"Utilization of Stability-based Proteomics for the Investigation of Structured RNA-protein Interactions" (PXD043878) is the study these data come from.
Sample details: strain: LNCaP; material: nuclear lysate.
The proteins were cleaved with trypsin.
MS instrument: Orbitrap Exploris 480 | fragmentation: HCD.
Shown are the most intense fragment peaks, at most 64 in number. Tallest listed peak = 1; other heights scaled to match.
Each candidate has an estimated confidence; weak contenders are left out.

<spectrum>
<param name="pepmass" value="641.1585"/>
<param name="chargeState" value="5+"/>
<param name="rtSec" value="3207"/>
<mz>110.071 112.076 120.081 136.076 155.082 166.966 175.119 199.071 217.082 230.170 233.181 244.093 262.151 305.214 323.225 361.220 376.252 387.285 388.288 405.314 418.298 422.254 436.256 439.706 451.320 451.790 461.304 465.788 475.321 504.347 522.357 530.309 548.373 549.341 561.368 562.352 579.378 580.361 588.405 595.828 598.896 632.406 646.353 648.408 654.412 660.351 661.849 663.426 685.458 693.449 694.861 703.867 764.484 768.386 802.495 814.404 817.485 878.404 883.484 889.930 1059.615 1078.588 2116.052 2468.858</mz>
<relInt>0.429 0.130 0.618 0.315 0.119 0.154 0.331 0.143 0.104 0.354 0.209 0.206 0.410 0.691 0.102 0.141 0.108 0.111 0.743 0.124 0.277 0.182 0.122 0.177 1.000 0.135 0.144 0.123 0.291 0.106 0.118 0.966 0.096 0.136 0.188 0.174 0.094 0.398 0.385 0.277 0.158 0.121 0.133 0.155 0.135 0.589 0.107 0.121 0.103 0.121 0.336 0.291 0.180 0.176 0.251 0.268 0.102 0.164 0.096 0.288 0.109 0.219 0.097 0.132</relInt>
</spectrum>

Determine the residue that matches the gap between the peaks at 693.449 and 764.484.
The peaks are 71.035 apart, matching alanine (A) with residue mass 71.037.

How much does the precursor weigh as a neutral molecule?
3200.756 Da [(m/z − 1.00728) × 5].

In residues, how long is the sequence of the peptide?
Peptide length = 20 residues.

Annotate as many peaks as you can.
* 451.32 = y1
* 580.36 = y2
* 693.45 = y3
* 764.48 = y4
* 598.90 = y5^2
* 817.49 = b5
* 465.79 = b6^2
* 1059.62 = b7
* 530.31 = b7^2
* 595.83 = b8^2
* 660.35 = b9^2
* 703.87 = b10^2
* 768.39 = b11^2
* 889.93 = b13^2
* 562.35 = y2-H2O
* 654.41 = y6-NH3^2
* 694.86 = b10-H2O^2
* 244.09 = int(GDA)
* 632.41 = int(QK(tmtpro)A)
* 305.21 = intact tag

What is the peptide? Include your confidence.
(tmtpro)-RGDALIEMESEQDVQK(tmtpro)ALEK(tmtpro)
Match confidence: 0.99
Next best: none in contention

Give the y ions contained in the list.
y1, y2, y3, y4 and y5.